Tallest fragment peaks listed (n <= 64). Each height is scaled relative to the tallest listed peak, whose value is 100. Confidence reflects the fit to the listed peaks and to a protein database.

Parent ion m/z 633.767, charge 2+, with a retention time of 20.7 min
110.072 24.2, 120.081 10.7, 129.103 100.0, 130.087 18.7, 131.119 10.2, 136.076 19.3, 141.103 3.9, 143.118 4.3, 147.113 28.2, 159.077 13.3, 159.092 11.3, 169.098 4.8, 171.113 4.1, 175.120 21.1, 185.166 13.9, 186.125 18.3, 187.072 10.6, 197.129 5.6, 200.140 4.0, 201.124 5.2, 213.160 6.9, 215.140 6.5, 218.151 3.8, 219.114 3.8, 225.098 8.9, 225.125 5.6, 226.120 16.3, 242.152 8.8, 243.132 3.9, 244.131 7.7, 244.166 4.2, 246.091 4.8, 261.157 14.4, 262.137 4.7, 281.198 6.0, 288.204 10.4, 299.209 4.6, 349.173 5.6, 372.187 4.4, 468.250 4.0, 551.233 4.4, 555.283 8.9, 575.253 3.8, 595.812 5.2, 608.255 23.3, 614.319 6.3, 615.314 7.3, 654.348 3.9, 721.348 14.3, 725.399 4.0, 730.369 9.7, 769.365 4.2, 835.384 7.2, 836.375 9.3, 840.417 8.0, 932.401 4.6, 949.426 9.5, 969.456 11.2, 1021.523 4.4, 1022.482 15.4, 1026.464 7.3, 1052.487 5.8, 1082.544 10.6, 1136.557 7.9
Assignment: DAMNNLGSDSDK (0.99)
Mods: none
Intensity explained: 36%
Bonds covered: 7 of 11
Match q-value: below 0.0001
Order not fixed by the main ion series: D1-A2, N5-L6, S8-D9, S10-D11
Peaks accounted for: y1-H2O = 129.103, y1-NH3 = 130.087, y1 = 147.113, a2 = 159.077, b2 = 187.072, y2-H2O = 244.131, y3 = 349.173, int(NLGS) = 372.187, y5 = 551.233, y6 = 608.255, y8 = 835.384, y9-NH3 = 932.401, y9 = 949.426
Probably mixed in: GKLEDAVSYGTK, 2+, precursor 634.33. Ions: b2 = 186.125, b3 = 299.209, y4 = 468.250, y5 = 555.283, b6 = 614.319, y6 = 654.348, y8 = 840.417, y9 = 969.456, y10 = 1082.544

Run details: Cleavage enzyme: trypsin. These are HCD spectra.